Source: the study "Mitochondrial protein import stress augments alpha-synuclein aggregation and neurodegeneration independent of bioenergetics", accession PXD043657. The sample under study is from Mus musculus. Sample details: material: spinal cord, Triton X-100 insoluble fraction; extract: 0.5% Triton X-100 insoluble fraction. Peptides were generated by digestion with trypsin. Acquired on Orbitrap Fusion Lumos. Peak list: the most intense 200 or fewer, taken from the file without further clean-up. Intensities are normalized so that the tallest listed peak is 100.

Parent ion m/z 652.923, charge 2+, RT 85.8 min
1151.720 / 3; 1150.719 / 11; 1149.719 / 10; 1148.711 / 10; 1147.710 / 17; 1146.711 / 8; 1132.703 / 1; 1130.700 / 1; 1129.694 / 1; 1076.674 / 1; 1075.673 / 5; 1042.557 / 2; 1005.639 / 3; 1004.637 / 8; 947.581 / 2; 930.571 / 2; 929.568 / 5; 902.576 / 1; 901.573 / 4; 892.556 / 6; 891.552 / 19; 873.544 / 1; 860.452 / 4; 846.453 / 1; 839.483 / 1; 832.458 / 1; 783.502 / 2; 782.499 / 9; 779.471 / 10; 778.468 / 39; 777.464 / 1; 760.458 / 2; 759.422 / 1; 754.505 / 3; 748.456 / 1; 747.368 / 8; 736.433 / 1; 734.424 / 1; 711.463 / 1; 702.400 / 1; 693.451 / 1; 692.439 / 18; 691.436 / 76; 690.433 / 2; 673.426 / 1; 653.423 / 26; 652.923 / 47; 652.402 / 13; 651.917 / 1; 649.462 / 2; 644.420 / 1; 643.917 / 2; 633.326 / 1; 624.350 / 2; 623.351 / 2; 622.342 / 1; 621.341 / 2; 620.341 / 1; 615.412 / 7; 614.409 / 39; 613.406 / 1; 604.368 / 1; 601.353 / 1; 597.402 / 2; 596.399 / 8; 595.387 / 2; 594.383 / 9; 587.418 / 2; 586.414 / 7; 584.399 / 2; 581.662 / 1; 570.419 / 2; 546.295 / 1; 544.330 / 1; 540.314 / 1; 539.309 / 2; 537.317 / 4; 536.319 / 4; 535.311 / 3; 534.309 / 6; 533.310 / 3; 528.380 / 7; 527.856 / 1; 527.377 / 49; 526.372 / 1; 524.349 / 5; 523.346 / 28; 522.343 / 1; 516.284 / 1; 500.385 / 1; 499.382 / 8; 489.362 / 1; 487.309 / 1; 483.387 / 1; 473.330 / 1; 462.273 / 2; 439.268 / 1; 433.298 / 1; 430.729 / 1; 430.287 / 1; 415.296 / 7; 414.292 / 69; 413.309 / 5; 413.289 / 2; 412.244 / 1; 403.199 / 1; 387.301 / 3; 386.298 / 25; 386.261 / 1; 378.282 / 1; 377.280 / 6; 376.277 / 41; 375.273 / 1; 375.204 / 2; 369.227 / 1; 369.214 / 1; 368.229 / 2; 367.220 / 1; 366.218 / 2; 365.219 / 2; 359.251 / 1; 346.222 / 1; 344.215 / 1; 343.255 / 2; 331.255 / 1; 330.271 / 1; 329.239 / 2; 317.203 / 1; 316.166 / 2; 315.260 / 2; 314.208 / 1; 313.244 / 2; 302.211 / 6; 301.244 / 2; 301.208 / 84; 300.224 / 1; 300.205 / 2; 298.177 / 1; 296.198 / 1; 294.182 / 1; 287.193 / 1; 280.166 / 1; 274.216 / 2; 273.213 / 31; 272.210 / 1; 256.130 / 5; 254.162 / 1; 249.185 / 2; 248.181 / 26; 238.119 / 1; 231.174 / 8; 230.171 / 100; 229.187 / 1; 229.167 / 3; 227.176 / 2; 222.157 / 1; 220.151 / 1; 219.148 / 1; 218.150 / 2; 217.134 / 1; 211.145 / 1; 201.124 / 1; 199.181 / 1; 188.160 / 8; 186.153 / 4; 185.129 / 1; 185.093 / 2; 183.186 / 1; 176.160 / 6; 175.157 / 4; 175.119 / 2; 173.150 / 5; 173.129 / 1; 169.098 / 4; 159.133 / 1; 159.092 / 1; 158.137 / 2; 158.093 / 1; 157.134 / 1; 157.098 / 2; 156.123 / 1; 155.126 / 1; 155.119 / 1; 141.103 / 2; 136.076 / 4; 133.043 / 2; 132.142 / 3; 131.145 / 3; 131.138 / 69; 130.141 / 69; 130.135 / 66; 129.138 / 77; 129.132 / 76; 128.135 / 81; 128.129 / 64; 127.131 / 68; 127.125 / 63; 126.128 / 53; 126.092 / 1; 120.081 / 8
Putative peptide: (+229.16)-AILSPAFK(+229.16)
Chance of being right: 99%
Molecular formula: C57[13C]8H107N11[15N]2O14 | Calculated monoisotopic mass: 1303.8270 Da | Share of listed intensity explained: 84% | Bond coverage: 7 of 7 | Observed mass: 1303.831 Da | Termini: one end was not made by the enzyme
Ion assignments:
- 120.081: F immonium
- 126.128: reporter ion
- 127.125: reporter ion
- 127.131: reporter ion
- 128.129: reporter ion
- 128.135: reporter ion
- 129.132: reporter ion
- 129.138: reporter ion
- 130.135: reporter ion
- 130.141: reporter ion
- 131.138: reporter ion
- 131.145: reporter ion
- 132.142: reporter ion 13C
- 141.103: int PA-CO
- 157.098: int SP-CO
- 169.098: int PA
- 173.129: int LS-CO
- 185.093: int SP
- 199.181: int IL-CO
- 201.124: int LS
- 227.176: int IL
- 230.171: cleaved tag
- 231.174: cleaved tag 13C
- 238.119: int SPA-H2O
- 256.130: int SPA
- 273.213: a1
- 274.216: a1 13C
- 280.166: int LSP-H2O
- 296.198: int ILS-H2O
- 298.177: int LSP
- 301.208: b1
- 302.211: b1 13C
- 314.208: int ILS
- 316.166: int PAF
- 346.222: y4^2+
- 359.251: y1-NH3
- 369.214: int LSPA
- 376.277: y1
- 377.280: y1 13C
- 378.282: y1 13C2
- 386.298: a2
- 387.301: a2 13C
- 403.199: int SPAF
- 414.292: b2
- 415.296: b2 13C
- 499.382: a3
- 500.385: a3 13C
- 523.346: y2
- 524.349: y2 13C
- 527.377: b3
- 528.380: b3 13C
- 586.414: a4
- 587.418: a4 13C
- 594.383: y3
- 595.387: y3 13C
- 596.399: b4-H2O
- 597.402: b4-H2O 13C
- 614.409: b4
- 615.412: b4 13C
- 643.917: precursor-H2O^2+
- 644.420: precursor-H2O^2+ 13C
- 652.923: precursor^2+
- 653.423: precursor^2+ 13C
- 673.426: y4-H2O
- 691.436: y4
- 692.439: y4 13C
- 693.451: b5-H2O
- 711.463: b5
- 754.505: a6
- 760.458: y5-H2O
- 778.468: y5
- 779.471: y5 13C
- 782.499: b6
- 783.502: b6 13C
- 873.544: y6-H2O
- 891.552: y6
- 892.556: y6 13C
- 901.573: a7
- 902.576: a7 13C
- 929.568: b7
- 930.571: b7 13C
- 1004.637: y7
- 1005.639: y7 13C